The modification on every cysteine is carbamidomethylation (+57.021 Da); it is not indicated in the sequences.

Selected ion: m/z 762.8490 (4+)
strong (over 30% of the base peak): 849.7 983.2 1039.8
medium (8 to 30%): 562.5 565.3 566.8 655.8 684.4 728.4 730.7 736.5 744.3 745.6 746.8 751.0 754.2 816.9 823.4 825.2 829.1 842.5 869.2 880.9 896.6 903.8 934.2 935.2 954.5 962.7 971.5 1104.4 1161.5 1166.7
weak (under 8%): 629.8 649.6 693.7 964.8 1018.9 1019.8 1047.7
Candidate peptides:
* INTYDWFKEHLTSVDDIENYDSTDK 0.90
Molecular formula: C135H194N32O49 | Theoretical neutral mass: 3047.3672 Da | Matched intensity: 46% | Backbone bonds with an ion: 6 of 24 | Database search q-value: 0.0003
Ion assignments: y5 565.3, b17(3+) 693.7, y6 728.4, y13(2+) 751.0, b20(3+) 829.1, y7 842.5, y8 971.5, b16(2+) 983.2, b17(2+) 1039.8, b18(2+) 1104.4, b19(2+) 1161.5

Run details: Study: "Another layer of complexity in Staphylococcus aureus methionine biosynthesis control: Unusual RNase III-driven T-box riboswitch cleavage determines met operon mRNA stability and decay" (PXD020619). Species: Staphylococcus aureus subsp. aureus str. Newman. Enzyme: trypsin. Fragment masses are of low resolution, good to about 0.5 m/z.